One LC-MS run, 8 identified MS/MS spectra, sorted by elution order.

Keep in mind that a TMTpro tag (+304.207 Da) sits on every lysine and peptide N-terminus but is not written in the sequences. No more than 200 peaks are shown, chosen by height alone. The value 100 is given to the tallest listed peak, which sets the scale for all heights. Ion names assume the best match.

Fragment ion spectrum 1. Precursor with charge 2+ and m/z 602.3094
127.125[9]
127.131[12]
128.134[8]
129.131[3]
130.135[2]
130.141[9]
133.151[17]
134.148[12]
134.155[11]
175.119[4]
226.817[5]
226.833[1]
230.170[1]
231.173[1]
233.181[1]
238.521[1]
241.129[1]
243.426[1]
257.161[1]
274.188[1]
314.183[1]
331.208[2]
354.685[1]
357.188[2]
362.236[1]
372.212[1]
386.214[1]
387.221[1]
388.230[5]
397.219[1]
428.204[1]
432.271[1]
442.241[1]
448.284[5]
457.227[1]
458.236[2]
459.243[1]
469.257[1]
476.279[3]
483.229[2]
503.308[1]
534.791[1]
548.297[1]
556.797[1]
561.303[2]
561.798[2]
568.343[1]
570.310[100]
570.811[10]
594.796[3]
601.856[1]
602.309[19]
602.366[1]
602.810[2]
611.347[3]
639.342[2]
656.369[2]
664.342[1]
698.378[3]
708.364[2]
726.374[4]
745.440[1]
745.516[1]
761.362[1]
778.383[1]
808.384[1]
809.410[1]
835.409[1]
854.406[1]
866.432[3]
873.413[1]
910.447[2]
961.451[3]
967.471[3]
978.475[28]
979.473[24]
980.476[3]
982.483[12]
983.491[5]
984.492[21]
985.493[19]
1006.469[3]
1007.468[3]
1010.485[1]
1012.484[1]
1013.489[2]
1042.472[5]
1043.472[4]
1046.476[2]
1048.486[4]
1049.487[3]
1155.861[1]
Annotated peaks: 175.119 -> y1 +R, 274.188 -> y2 +V, 331.208 -> y3 +G, 362.236 -> b1 +G, 476.279 -> b2 +N, 639.342 -> b3 +Y, 726.374 -> b4 +S, 873.413 -> b5 +M(+15.99), 257.161 -> y2-NH3, 314.183 -> y3-NH3, 664.342 -> y6-CH4SO, 778.383 -> y7-CH4SO, 708.364 -> b4-H2O, 809.410 -> b5-CH4SO, 866.432 -> b6-CH4SO, 448.284 -> a2, 611.347 -> a3, 698.378 -> a4, 570.310 -> precursor-CH4SO^2, 602.309 -> precursor^2, 127.125 -> reporter, 127.131 -> reporter, 128.134 -> reporter, 129.131 -> reporter, 130.135 -> reporter, 130.141 -> reporter, 133.151 -> reporter, 134.148 -> reporter, 134.155 -> reporter, 570.811 -> precursor-CH4SO^2 isotope, 602.810 -> precursor^2 isotope
Putative peptide: GNYSM(+15.99)GVR
P(correct): 90%
Runners-up: none found
PTMs: oxidation on M5
Molecular formula: C44[13C]7H83N13[15N]2O16S
Matched intensity: 56%
Backbone bonds with an ion: 7 of 7
Order not fixed by the main ion series: none

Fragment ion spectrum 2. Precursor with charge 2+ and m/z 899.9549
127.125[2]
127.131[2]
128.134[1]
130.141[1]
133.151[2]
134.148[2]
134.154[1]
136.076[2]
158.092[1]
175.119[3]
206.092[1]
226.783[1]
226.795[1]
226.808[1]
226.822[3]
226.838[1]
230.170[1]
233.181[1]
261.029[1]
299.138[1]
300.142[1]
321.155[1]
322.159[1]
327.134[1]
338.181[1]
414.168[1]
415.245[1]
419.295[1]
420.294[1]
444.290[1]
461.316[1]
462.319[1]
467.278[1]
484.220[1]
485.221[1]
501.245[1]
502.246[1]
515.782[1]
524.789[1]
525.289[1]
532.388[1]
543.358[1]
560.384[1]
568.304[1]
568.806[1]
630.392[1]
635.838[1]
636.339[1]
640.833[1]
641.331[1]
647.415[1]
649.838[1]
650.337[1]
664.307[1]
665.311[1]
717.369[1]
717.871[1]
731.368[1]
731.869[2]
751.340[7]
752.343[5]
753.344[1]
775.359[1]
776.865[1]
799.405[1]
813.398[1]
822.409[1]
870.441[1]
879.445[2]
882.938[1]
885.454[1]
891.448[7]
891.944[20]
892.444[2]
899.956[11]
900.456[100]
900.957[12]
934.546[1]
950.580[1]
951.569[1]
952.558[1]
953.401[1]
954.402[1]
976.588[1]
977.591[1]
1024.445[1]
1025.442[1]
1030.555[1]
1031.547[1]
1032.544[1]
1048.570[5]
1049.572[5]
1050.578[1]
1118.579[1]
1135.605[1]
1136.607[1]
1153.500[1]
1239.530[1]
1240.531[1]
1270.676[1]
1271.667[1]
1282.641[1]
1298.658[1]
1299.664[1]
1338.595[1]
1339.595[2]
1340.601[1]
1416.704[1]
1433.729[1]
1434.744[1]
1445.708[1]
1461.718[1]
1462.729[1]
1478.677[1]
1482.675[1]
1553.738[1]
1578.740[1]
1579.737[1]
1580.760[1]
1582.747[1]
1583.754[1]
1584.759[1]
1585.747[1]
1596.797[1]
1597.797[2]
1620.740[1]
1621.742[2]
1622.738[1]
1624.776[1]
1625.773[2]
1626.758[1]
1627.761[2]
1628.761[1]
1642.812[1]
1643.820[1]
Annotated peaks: 175.119 -> y1 +R, 338.181 -> y2 +Y, 501.245 -> y3 +Y, 664.307 -> y4 +Y, 751.340 -> y5 +S, 953.401 -> y7 +SD, 1024.445 -> y8 +A, 1239.530 -> y10 +SQ, 1338.595 -> y11 +V, 461.316 -> b1 +R, 560.384 -> b2 +V, 647.415 -> b3 +S, 467.278 -> b6^2 +QAS, 1048.570 -> b7 +D, 524.789 -> b7^2, 1135.605 -> b8 +S, 568.304 -> b8^2, 1298.658 -> b9 +Y, 649.838 -> b9^2, 1461.718 -> b10 +Y, 731.368 -> b10^2, 1624.776 -> b11 +Y, 158.092 -> y1-NH3, 321.155 -> y2-NH3, 484.220 -> y3-NH3, 543.358 -> b2-NH3, 630.392 -> b3-NH3, 1030.555 -> b7-H2O, 1031.547 -> b7-NH3, 515.782 -> b7-H2O^2, 1118.579 -> b8-NH3, 640.833 -> b9-H2O^2, 532.388 -> a2, 1270.676 -> a9, 1433.729 -> a10, 1596.797 -> a11, 891.448 -> precursor-NH3^2, 899.956 -> precursor^2, 414.168 -> int. SYY, 136.076 -> immonium Y, 127.125 -> reporter, 127.131 -> reporter, 128.134 -> reporter, 130.141 -> reporter, 133.151 -> reporter, 134.148 -> reporter, 134.154 -> reporter, 322.159 -> y2-NH3 isotope, 462.319 -> b1 isotope, 485.221 -> y3-NH3 isotope, 502.246 -> y3 isotope, 525.289 -> b7^2 isotope, 568.806 -> b8^2 isotope, 641.331 -> b9-H2O^2 isotope, 650.337 -> b9^2 isotope, 665.311 -> y4 isotope, 752.343 -> y5 isotope, 753.344 -> y5 2nd isotope, 954.402 -> y7 isotope, 1025.442 -> y8 isotope, 1032.544 -> b7-NH3 isotope, 1049.572 -> b7 isotope, 1050.578 -> b7 2nd isotope, 1136.607 -> b8 isotope, 1299.664 -> b9 isotope
Putative peptide: RVSQASDSYYYR
P(correct): 99%
Runners-up: none found
PTMs: only the fixed ones
Molecular formula: C73[13C]7H120N20[15N]2O25
Matched intensity: 32%
Backbone bonds with an ion: 11 of 11
Order not fixed by the main ion series: none

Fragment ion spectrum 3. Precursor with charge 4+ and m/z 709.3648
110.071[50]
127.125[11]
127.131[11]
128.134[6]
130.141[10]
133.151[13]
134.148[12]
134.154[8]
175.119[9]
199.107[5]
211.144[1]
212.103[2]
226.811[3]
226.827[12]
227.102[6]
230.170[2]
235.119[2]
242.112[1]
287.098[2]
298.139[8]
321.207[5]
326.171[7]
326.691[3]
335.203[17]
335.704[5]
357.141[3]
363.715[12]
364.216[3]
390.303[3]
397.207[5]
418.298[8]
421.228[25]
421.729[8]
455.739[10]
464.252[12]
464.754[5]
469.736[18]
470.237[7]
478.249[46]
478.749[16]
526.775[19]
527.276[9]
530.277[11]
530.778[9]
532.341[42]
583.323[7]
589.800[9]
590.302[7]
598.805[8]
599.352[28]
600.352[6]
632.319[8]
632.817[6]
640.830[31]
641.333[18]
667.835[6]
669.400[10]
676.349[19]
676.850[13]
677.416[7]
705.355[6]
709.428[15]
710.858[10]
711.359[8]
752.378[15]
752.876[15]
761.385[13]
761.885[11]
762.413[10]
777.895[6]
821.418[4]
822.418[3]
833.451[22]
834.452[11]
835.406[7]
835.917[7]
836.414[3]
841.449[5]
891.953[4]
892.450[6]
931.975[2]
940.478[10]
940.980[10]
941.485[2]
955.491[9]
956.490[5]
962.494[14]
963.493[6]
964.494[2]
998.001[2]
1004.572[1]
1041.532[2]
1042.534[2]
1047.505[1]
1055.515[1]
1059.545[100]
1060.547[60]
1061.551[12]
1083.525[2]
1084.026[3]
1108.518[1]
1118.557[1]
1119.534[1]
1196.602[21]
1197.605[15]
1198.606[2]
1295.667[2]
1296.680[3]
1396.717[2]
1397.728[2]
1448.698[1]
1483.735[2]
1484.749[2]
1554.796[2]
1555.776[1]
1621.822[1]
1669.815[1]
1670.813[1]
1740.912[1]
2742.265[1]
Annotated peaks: 175.119 -> y1 +R, 599.352 -> y5, 762.413 -> y6 +Y, 833.451 -> y7 +A, 962.494 -> y8 +E, 1059.545 -> y9 +P, 530.277 -> y9^2, 1196.602 -> y10 +H, 598.805 -> y10^2, 1295.667 -> y11 +V, 1396.717 -> y12 +T, 1554.796 -> y14 +AS, 777.895 -> y14^2, 1669.815 -> y15 +D, 835.406 -> y15^2, 891.953 -> y16^2 +L, 940.478 -> y17^2 +P, 1083.525 -> y20^2 +GDN, 418.298 -> b1 +I, 532.341 -> b2 +N, 669.400 -> b3 +H, 335.203 -> b3^2, 363.715 -> b4^2 +G, 841.449 -> b5 +D, 421.228 -> b5^2, 955.491 -> b6 +N, 478.249 -> b6^2, 526.775 -> b7^2 +P, 583.323 -> b8^2 +L, 640.830 -> b9^2 +D, 676.349 -> b10^2 +A, 1118.557 -> b18^2, 1041.532 -> y9-H2O, 589.800 -> y10-H2O^2, 931.975 -> y17-NH3^2, 326.691 -> b3-NH3^2, 469.736 -> b6-NH3^2, 632.319 -> b9-NH3^2, 667.835 -> b10-NH3^2, 761.385 -> b12-H2O^2, 1621.822 -> b13-NH3, 390.303 -> a1, 199.107 -> int. PE-CO, 211.144 -> int. PL, 212.103 -> int. NP, 227.102 -> int. PE, 235.119 -> int. HP, 287.098 -> int. GDN, 298.139 -> int. PEA, 326.171 -> int. PLD, 397.207 -> int. PLDA, 110.071 -> immonium H, 127.125 -> reporter, 127.131 -> reporter, 128.134 -> reporter, 130.141 -> reporter, 133.151 -> reporter, 134.148 -> reporter, 134.154 -> reporter, 335.704 -> b3^2 isotope, 364.216 -> b4^2 isotope, 421.729 -> b5^2 isotope, 470.237 -> b6-NH3^2 isotope, 478.749 -> b6^2 isotope, 527.276 -> b7^2 isotope, 530.778 -> y9^2 isotope, 590.302 -> y10-H2O^2 isotope, 600.352 -> y5 isotope, 632.817 -> b9-NH3^2 isotope, 641.333 -> b9^2 isotope, 676.850 -> b10^2 isotope, 761.885 -> b12-H2O^2 isotope, 834.452 -> y7 isotope, 892.450 -> y16^2 isotope, 940.980 -> y17^2 isotope, 941.485 -> y17^2 2nd isotope, 956.490 -> b6 isotope, 963.493 -> y8 isotope, 964.494 -> y8 2nd isotope, 1042.534 -> y9-H2O isotope, 1060.547 -> y9 isotope, 1061.551 -> y9 2nd isotope, 1084.026 -> y20^2 isotope, 1197.605 -> y10 isotope, 1198.606 -> y10 2nd isotope, 1296.680 -> y11 isotope, 1397.728 -> y12 isotope, 1670.813 -> y15 isotope
Putative peptide: INHGDNPLDASTVHPEAYPVVER
P(correct): 99%
Runners-up: none found
PTMs: only the fixed ones
Molecular formula: C118[13C]7H193N33[15N]2O40
Matched intensity: 86%
Backbone bonds with an ion: 19 of 22
Order not fixed by the main ion series: P19-E22

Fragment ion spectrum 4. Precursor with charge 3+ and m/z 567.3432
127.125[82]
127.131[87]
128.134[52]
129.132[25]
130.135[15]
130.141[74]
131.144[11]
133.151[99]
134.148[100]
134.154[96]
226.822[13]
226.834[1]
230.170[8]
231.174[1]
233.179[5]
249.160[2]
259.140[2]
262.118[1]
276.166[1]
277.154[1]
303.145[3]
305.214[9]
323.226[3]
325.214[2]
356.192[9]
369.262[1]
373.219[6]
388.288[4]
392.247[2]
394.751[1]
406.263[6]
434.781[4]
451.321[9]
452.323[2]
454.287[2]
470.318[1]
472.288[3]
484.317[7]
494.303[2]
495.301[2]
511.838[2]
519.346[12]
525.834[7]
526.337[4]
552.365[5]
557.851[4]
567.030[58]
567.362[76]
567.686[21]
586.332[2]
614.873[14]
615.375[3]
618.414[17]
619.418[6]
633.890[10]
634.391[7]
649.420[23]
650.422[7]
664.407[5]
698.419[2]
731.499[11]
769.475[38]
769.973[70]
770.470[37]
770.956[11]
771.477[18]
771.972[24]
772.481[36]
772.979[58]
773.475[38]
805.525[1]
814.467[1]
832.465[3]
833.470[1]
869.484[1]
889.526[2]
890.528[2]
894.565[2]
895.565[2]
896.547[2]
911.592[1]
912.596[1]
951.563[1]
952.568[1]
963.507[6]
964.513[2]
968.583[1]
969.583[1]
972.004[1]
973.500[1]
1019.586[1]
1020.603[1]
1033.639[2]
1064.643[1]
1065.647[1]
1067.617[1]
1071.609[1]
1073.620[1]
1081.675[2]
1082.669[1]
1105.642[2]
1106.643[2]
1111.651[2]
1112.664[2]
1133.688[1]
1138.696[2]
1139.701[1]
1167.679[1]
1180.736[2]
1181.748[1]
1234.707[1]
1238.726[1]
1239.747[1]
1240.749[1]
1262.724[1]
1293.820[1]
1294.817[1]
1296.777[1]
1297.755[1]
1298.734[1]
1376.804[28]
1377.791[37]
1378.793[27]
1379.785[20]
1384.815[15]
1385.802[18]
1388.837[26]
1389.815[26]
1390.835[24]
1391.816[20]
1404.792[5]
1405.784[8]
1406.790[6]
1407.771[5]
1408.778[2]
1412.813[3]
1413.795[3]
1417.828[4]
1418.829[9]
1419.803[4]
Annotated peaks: 276.166 -> y2 +TR, 373.219 -> y3 +P, 472.288 -> y4 +V, 586.332 -> y5 +N, 832.465 -> y7 +VF, 963.507 -> y8 +M, 369.262 -> b1^2 +K, 434.781 -> b2^2 +M, 484.317 -> b3^2 +V, 557.851 -> b4^2 +F, 614.873 -> b5^2 +N, 664.407 -> b6^2 +V, 259.140 -> y2-NH3, 356.192 -> y3-NH3, 305.214 -> whole tag, 127.125 -> reporter, 127.131 -> reporter, 128.134 -> reporter, 129.132 -> reporter, 130.135 -> reporter, 130.141 -> reporter, 131.144 -> reporter, 133.151 -> reporter, 134.148 -> reporter, 134.154 -> reporter, 615.375 -> b5^2 isotope, 833.470 -> y7 isotope, 964.513 -> y8 isotope
Putative peptide: KMVFNVPTR
P(correct): 90%
Runners-up: none found
PTMs: only the fixed ones
Molecular formula: C65[13C]14H132N16[15N]4O18S
Matched intensity: 42%
Backbone bonds with an ion: 7 of 8
Order not fixed by the main ion series: T8-R9
Further peaks fit a co-eluting peptide: TLVLYRPTK (3+, m/z 567.03): 451.321 -> y1, 519.346 -> b2, 552.365 -> y2, 618.414 -> b3, 649.420 -> y3, 731.499 -> b4, 805.525 -> y4, 894.565 -> b5, 968.583 -> y5, 1081.675 -> y6, 1180.736 -> y7, 1293.820 -> y8

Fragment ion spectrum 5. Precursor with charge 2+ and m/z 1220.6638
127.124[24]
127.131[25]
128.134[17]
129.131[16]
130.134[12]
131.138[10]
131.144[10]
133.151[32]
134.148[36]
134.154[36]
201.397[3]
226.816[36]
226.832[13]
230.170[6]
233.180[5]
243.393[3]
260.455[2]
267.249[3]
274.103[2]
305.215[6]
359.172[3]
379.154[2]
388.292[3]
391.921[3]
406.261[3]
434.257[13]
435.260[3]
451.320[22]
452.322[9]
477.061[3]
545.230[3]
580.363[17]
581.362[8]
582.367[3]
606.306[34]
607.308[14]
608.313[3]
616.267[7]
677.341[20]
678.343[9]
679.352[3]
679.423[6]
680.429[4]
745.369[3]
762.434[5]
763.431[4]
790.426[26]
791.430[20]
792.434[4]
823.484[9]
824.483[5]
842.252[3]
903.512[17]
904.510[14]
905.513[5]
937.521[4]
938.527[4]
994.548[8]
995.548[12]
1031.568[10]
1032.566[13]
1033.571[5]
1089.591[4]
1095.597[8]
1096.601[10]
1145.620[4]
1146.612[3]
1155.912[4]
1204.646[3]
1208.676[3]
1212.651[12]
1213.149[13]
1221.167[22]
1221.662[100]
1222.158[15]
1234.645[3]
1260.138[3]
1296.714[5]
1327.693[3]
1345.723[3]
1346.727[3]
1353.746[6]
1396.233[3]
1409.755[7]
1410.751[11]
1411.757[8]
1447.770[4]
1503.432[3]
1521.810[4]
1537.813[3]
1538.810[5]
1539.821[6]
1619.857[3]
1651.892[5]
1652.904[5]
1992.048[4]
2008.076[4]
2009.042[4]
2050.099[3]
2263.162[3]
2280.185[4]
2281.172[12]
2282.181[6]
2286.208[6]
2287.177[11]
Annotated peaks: 451.320 -> y1 +K, 580.363 -> y2 +E, 823.484 -> y5 +GSV, 937.521 -> y6 +N, 994.548 -> y7 +G, 1095.597 -> y8 +T, 1208.676 -> y9 +L, 1409.755 -> y12 +GGS, 1537.813 -> y13 +Q, 434.257 -> b1 +E, 606.306 -> b3 +GD, 677.341 -> b4 +A, 790.426 -> b5 +L, 903.512 -> b6 +L, 1031.568 -> b7 +Q, 1145.620 -> b9 +GG, 1345.723 -> b11 +SL, 406.261 -> a1, 762.434 -> a5, 305.215 -> whole tag, 127.124 -> reporter, 127.131 -> reporter, 128.134 -> reporter, 129.131 -> reporter, 130.134 -> reporter, 131.138 -> reporter, 131.144 -> reporter, 133.151 -> reporter, 134.148 -> reporter, 134.154 -> reporter, 435.260 -> b1 isotope, 452.322 -> y1 isotope, 581.362 -> y2 isotope, 582.367 -> y2 2nd isotope, 607.308 -> b3 isotope, 608.313 -> b3 2nd isotope, 678.343 -> b4 isotope, 679.352 -> b4 2nd isotope, 763.431 -> a5 isotope, 791.430 -> b5 isotope, 792.434 -> b5 2nd isotope, 824.483 -> y5 isotope, 904.510 -> b6 isotope, 905.513 -> b6 2nd isotope, 938.527 -> y6 isotope, 1096.601 -> y8 isotope, 1346.727 -> b11 isotope, 1410.751 -> y12 isotope, 1411.757 -> y12 2nd isotope, 1538.810 -> y13 isotope, 1539.821 -> y13 2nd isotope
Putative peptide: EGDALLQGGSLTGNGSVEK
P(correct): 99%
Runners-up: none found
PTMs: only the fixed ones
Molecular formula: C91[13C]14H176N24[15N]4O37
Matched intensity: 58%
Backbone bonds with an ion: 14 of 18
Order not fixed by the main ion series: G2-D3, G15-V17

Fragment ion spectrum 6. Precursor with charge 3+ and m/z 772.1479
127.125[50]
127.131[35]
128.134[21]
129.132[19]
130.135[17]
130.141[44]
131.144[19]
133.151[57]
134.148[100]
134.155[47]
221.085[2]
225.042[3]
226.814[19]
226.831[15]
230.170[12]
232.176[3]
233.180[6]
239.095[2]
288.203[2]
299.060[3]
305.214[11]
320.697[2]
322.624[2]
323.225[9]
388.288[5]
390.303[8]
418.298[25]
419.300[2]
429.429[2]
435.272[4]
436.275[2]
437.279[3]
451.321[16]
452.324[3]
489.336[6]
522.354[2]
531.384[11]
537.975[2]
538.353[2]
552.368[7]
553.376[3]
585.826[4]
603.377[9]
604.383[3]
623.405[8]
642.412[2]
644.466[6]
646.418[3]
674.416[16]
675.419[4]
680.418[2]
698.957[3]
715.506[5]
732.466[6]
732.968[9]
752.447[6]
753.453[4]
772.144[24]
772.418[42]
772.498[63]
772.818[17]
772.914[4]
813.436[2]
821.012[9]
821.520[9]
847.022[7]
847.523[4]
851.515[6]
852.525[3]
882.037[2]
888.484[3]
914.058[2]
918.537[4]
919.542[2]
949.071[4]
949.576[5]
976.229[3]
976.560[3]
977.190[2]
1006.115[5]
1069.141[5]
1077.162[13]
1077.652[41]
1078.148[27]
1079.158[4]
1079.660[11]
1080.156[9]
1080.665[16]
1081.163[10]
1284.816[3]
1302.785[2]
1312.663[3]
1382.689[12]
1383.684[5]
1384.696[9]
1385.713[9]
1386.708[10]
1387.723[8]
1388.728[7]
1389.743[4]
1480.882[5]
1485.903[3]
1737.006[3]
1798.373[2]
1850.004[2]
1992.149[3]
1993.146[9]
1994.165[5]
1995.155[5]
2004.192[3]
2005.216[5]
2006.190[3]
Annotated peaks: 451.321 -> y1 +K, 552.368 -> y2 +T, 623.405 -> y3 +A, 752.447 -> y4 +E, 851.515 -> y5 +V, 642.412 -> y6^2 +K, 698.957 -> y7^2 +I, 821.012 -> y9^2 +PF, 949.071 -> y12^2 +ANA, 418.298 -> b1 +L, 489.336 -> b2 +A, 603.377 -> b3 +N, 674.416 -> b4 +A, 918.537 -> b6 +PF, 732.466 -> b8^2 +IK, 882.037 -> b11^2 +VEA, 390.303 -> a1, 646.418 -> a4, 772.144 -> precursor^3, 305.214 -> whole tag, 127.125 -> reporter, 127.131 -> reporter, 128.134 -> reporter, 129.132 -> reporter, 130.135 -> reporter, 130.141 -> reporter, 131.144 -> reporter, 133.151 -> reporter, 134.148 -> reporter, 134.155 -> reporter, 419.300 -> b1 isotope, 452.324 -> y1 isotope, 553.376 -> y2 isotope, 604.383 -> b3 isotope, 675.419 -> b4 isotope, 732.968 -> b8^2 isotope, 753.453 -> y4 isotope, 821.520 -> y9^2 isotope, 852.525 -> y5 isotope, 919.542 -> b6 isotope, 949.576 -> y12^2 isotope
Putative peptide: LANAPFIKVEATK
P(correct): 99%
Runners-up: none found
PTMs: only the fixed ones
Molecular formula: C89[13C]21H183N19[15N]6O27
Matched intensity: 54%
Backbone bonds with an ion: 11 of 12
Order not fixed by the main ion series: P5-F6

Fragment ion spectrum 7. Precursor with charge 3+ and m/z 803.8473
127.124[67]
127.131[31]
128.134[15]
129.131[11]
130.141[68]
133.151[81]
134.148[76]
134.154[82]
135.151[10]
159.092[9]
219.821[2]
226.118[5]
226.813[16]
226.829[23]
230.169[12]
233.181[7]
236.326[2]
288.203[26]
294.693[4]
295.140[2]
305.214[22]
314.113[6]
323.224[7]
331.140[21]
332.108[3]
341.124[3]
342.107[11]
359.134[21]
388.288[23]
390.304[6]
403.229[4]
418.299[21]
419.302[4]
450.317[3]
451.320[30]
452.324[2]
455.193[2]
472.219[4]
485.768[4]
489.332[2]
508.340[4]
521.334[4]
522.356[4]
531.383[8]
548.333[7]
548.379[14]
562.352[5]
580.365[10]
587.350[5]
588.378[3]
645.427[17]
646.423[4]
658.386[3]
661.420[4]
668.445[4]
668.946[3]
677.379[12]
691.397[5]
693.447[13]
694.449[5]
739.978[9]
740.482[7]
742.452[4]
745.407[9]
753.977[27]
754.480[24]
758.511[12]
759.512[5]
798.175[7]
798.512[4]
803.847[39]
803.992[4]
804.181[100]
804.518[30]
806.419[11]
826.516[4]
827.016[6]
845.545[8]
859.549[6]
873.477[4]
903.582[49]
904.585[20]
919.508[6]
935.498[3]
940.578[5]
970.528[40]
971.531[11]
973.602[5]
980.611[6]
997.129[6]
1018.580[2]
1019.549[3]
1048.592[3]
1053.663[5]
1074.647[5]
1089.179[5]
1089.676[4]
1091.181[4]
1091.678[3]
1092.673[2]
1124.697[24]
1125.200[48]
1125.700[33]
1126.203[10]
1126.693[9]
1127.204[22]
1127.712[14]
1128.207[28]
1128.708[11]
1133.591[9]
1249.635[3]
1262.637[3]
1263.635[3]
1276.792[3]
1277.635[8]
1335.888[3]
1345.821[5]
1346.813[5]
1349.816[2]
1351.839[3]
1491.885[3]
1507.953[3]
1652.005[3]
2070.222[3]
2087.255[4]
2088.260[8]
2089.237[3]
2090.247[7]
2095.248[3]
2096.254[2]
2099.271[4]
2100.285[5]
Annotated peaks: 451.320 -> y1 +K, 580.365 -> y2 +E, 693.447 -> y3 +L, 903.582 -> y5 +PI, 1335.888 -> y6 +K, 668.445 -> y6^2, 826.516 -> y9^2 +SQT, 418.299 -> b1 +L, 531.383 -> b2 +L, 645.427 -> b3 +N, 758.511 -> b4 +I, 845.545 -> b5 +S, 973.602 -> b6 +Q, 1074.647 -> b7 +T, 753.977 -> b8^2 +K, 562.352 -> y2-H2O, 390.304 -> a1, 798.175 -> precursor-NH3^3, 803.847 -> precursor^3, 305.214 -> whole tag, 127.124 -> reporter, 127.131 -> reporter, 128.134 -> reporter, 129.131 -> reporter, 130.141 -> reporter, 133.151 -> reporter, 134.148 -> reporter, 134.154 -> reporter, 135.151 -> reporter, 419.302 -> b1 isotope, 452.324 -> y1 isotope, 668.946 -> y6^2 isotope, 694.449 -> y3 isotope, 754.480 -> b8^2 isotope, 759.512 -> b4 isotope, 798.512 -> precursor-NH3^3 isotope, 804.181 -> precursor^3 isotope, 804.518 -> precursor^3 2nd isotope, 827.016 -> y9^2 isotope, 904.585 -> y5 isotope
Putative peptide: LLNISQTKPILEK
P(correct): 99%
Runners-up: none found
PTMs: only the fixed ones
Molecular formula: C92[13C]21H196N20[15N]6O29
Matched intensity: 56%
Backbone bonds with an ion: 11 of 12
Order not fixed by the main ion series: P9-I10

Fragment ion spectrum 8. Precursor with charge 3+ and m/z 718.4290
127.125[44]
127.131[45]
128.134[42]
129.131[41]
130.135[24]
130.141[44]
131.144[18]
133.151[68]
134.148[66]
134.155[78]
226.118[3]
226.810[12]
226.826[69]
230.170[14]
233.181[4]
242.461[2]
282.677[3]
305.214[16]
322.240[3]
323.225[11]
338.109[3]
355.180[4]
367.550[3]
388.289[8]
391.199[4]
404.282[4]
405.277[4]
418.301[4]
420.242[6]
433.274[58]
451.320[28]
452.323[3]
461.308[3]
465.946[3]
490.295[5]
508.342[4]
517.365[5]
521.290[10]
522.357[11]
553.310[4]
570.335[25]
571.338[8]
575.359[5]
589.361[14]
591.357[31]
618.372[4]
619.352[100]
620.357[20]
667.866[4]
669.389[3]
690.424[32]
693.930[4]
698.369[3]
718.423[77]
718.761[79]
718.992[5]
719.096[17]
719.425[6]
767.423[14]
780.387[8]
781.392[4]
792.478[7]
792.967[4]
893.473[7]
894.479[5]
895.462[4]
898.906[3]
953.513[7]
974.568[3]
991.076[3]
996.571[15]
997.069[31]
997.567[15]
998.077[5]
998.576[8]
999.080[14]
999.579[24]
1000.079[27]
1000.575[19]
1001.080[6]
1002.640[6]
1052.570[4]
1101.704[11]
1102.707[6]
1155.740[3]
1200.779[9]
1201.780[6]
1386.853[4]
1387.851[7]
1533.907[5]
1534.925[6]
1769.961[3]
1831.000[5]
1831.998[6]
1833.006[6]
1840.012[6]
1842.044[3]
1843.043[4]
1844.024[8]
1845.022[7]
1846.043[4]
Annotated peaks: 570.335 -> y5, 1002.640 -> y6 +K, 1101.704 -> y7 +V, 1200.779 -> y8 +V, 1386.853 -> y9 +W, 693.930 -> y9^2, 1533.907 -> y10 +F, 420.242 -> b1 +D, 521.290 -> b2 +T, 767.423 -> b4 +VF, 953.513 -> b5 +W, 1052.570 -> b6 +V, 792.478 -> b8^2 +VK, 553.310 -> y5-NH3, 305.214 -> whole tag, 127.125 -> reporter, 127.131 -> reporter, 128.134 -> reporter, 129.131 -> reporter, 130.135 -> reporter, 130.141 -> reporter, 131.144 -> reporter, 133.151 -> reporter, 134.148 -> reporter, 134.155 -> reporter, 571.338 -> y5 isotope, 1102.707 -> y7 isotope, 1201.780 -> y8 isotope, 1387.851 -> y9 isotope
Putative peptide: DTVFWVVKPQIGR
P(correct): 99%
Runners-up: none found
PTMs: only the fixed ones
Molecular formula: C89[13C]14H163N21[15N]4O24
Matched intensity: 40%
Backbone bonds with an ion: 8 of 12
Order not fixed by the main ion series: P9-R13

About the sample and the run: The proteins were cleaved with trypsin. The mass spectrometer used for acquisition was Orbitrap Fusion Lumos.